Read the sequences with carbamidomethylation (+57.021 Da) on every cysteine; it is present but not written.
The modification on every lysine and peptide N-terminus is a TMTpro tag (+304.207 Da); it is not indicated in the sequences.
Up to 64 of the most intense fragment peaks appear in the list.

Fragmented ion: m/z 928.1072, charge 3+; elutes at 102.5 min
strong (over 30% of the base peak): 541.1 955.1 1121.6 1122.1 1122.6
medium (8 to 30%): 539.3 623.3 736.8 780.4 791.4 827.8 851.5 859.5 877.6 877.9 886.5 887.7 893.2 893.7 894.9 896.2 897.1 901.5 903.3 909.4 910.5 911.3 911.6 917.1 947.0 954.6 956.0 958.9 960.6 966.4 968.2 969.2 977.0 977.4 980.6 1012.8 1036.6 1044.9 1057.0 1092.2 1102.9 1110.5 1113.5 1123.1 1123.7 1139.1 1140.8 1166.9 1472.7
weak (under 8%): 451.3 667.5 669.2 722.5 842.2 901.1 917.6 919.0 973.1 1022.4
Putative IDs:
- EASECEEEGFSICVEVN[Deamidated]GK [90%]
Mods: deamidation on N17; Molecular formula: C104[13C]14H186N24[15N]4O44S2; Share of listed intensity explained: 15%; Observed mass: 2781.300 Da; Order not fixed by the main ion series: E1-F10, N17-G18
Peaks accounted for: 623.3 y3, 1472.7 b10, 966.4 b14++, 851.5 y5, 1110.5 y7, 827.8 b12-H2O++, 917.1 b13++, 877.9 y13-H2O++, 780.4 b11++, 736.8 b10++, 722.5 y4, 451.3 y1

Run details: Derived from Macaca mulatta. Experimental condition: run type: fraction series; material: seminal fluid; mixed conditions: pre-THC, moderate THC, heavy THC and post-discontinuation samples plus pooled reference. Proteolytic enzyme: trypsin. The instrument in this experiment was Orbitrap Fusion. Low-resolution MS/MS; allow 0.5 m/z on fragment masses.